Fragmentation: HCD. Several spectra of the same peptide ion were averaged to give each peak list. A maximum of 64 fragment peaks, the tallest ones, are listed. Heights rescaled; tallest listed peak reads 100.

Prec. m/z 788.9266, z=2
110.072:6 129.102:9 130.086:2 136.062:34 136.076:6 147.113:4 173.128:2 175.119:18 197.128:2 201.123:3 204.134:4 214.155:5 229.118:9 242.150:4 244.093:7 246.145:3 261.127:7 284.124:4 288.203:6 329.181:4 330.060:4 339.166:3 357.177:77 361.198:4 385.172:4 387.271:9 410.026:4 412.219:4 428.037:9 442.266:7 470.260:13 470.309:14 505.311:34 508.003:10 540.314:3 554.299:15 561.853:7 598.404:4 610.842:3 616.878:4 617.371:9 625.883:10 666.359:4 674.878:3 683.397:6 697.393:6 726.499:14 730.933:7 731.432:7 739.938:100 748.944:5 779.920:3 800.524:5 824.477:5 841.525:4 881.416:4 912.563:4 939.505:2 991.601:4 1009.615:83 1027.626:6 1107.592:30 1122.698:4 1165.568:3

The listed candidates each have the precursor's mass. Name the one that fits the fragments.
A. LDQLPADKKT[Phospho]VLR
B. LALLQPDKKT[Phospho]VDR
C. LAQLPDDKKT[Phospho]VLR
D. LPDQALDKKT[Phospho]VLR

A = LDQLPADKKT[Phospho]VLR.

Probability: 99%
Peak labels: y1 175.119, a2 201.123, internal QL-28 214.155, b2 229.118, internal QL 242.150, internal DQ 244.093, internal PAD 284.124, y2 288.203, a3 329.181, b3-18 339.166, b3 357.177, y3 387.271, internal PADK 412.219, a4 442.266, b4 470.260, y4-98 470.309, y9-98^2 505.311, internal PADKK 540.314, y9^2 554.299, y10-98^2 561.853, y5-98 598.404, y10^2 610.842, y11-98^2 625.883, y11-17^2 666.359, y11^2 674.878, y12-98^2 683.397, y6-98 726.499, precursor-98^2 739.938, precursor-18^2 779.920, y6 824.477, y7-98 841.525, y8-98 912.563, y7 939.505, y9-98 1009.615, y9 1107.592, y10-98 1122.698